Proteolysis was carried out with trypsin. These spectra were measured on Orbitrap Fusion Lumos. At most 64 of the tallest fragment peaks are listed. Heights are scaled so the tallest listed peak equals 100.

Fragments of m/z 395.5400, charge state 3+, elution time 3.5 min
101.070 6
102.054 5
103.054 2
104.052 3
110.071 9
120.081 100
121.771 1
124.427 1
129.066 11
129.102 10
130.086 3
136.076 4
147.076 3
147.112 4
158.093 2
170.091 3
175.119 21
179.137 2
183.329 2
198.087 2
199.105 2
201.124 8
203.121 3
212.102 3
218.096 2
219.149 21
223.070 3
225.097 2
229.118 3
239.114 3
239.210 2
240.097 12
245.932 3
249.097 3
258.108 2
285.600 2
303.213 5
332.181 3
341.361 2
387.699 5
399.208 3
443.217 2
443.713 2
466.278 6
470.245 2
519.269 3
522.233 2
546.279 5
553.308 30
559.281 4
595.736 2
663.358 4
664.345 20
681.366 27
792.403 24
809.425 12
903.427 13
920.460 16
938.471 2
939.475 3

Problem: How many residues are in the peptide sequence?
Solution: Residue count: 9.

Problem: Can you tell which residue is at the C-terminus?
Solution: R, that is, arginine.

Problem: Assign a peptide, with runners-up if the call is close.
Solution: FVEQQSYKR (high)

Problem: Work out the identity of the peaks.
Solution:
| m/z | ion |
|---|---|
| 101.070 | imm Q |
| 102.054 | imm E |
| 120.081 | imm F |
| 136.076 | imm Y |
| 158.093 | y1-NH3 |
| 175.119 | y1 |
| 201.124 | int(VE-CO) |
| 219.149 | a2 |
| 229.118 | int(VE) |
| 240.097 | int(EQ-H2O) |
| 258.108 | int(EQ) |
| 303.213 | y2 |
| 332.181 | y5-H2O++ |
| 466.278 | y3 |
| 519.269 | y8++ |
| 553.308 | y4 |
| 663.358 | y5-H2O |
| 664.345 | y5-NH3 |
| 681.366 | y5 |
| 792.403 | y6-NH3 |
| 809.425 | y6 |
| 920.460 | y7-H2O |
| 938.471 | y7 |
| 939.475 | y7 iso1 |